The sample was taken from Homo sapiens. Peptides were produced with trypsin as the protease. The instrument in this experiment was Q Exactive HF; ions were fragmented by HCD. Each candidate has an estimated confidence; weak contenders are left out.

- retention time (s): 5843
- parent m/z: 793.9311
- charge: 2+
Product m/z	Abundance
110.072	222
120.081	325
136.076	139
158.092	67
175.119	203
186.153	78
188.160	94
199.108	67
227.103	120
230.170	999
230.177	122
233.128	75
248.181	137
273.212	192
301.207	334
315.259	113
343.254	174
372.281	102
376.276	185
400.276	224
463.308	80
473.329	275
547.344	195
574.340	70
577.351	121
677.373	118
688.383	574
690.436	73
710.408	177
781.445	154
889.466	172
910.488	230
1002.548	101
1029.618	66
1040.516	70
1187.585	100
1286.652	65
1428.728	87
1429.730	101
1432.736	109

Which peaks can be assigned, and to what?
- y1 +R, 175.119
- y5, 677.373
- y8 +YAE, 1040.516
- y9 +F, 1187.585
- y10 +V, 1286.652
- b1 +[TMT6plex]-A, 301.207
- b2 +V, 400.276
- b3 +F, 547.344
- b4 +Y, 710.408
- b5 +A, 781.445
- b6 +E, 910.488
- y1-17, 158.092
- a1, 273.212
- a2, 372.281
- immonium F, 120.081
- immonium Y, 136.076
- whole tag, 230.170

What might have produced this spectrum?
[TMT6plex]-AVFYAEFQNIR
Certainty: confident
Alternative assignments: none